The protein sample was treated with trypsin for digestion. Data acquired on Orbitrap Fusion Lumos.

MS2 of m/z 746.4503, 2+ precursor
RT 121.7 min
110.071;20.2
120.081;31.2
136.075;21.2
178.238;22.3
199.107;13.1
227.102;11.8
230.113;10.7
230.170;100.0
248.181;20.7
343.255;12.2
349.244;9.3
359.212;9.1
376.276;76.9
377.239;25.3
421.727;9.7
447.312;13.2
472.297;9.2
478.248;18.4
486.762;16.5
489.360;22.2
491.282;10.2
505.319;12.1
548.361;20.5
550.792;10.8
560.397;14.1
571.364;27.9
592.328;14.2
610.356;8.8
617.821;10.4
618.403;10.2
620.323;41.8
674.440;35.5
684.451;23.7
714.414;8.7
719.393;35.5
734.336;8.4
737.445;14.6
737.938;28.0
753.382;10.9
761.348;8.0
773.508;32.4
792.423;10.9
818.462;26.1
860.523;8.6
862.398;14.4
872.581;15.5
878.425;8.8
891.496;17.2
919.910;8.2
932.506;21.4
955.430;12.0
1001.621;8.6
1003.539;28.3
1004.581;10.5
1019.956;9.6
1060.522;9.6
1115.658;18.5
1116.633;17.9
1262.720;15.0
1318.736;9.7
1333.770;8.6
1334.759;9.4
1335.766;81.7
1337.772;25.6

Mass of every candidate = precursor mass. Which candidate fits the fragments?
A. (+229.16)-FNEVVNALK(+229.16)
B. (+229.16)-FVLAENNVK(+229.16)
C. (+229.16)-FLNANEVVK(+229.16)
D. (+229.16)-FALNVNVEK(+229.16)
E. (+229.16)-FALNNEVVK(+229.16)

Selected: A, (+229.16)-FNEVVNALK(+229.16).

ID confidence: very high
Matched peaks: Imm-F at 120.081; tag ion at 230.170; a1 at 349.244; y1 at 376.276; b1 at 377.239; y2 at 489.360; b2 at 491.282; y3 at 560.397; a3 at 592.328; b3 at 620.323; y4 at 674.440; b4 at 719.393; precursor-H2O++ at 737.445; precursor-NH3++ at 737.938; y5 at 773.508; b5 at 818.462; y6 at 872.581; b6 at 932.506; y7 at 1001.621; b7 at 1003.539; y8 at 1115.658; b8 at 1116.633